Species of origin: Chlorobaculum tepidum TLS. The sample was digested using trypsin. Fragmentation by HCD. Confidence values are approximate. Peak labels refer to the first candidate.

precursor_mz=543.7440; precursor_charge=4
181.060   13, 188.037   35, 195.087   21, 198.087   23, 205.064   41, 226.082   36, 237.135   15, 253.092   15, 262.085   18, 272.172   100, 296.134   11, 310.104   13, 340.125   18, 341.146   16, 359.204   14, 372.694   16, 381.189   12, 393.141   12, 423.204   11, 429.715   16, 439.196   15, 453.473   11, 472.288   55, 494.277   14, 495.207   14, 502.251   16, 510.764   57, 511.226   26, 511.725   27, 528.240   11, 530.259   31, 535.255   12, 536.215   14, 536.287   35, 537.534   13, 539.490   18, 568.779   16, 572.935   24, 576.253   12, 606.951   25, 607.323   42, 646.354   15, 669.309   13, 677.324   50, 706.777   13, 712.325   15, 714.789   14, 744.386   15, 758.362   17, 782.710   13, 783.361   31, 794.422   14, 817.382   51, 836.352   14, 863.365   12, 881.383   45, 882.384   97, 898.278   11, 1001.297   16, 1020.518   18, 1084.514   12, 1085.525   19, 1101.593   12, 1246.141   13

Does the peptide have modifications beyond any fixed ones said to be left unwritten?
Yes; cyclisation to pyroglutamate on the N-terminus and oxidation on M17.

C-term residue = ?
R (arginine).

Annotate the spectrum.
198.087: a2, 226.082: b2, 296.134: TGH internal, 340.125: SHD internal, 341.146: PEN internal, 359.204: y3-CH4SO, 372.694: y6^2+, 381.189: GHVS internal, 423.204: y3, 429.715: y7^2+, 439.196: VSHD internal, 472.288: y4-CH4SO, 536.215: b10-NH3^2+, 536.287: y4, 539.490: prec-NH3^4+, 572.935: y15^3+, 607.323: y5, 712.325: y12^2+, 714.789: b13^2+, 744.386: y6, 794.422: y7-CH4SO, 836.352: b8, 1020.518: y9-CH4SO, 1084.514: y9

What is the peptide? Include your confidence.
(pyro)-QNETGHVSHDPENHALM(ox)TR
P(correct): 0.99
Likely co-fragmented peptide: GM(ox)GM(ox)FEEPR, 2+, precursor 543.22. Ions: 205.064: b2, 262.085: b3, 272.172: y2, 530.259: y4, 677.324: y5, 881.383: y7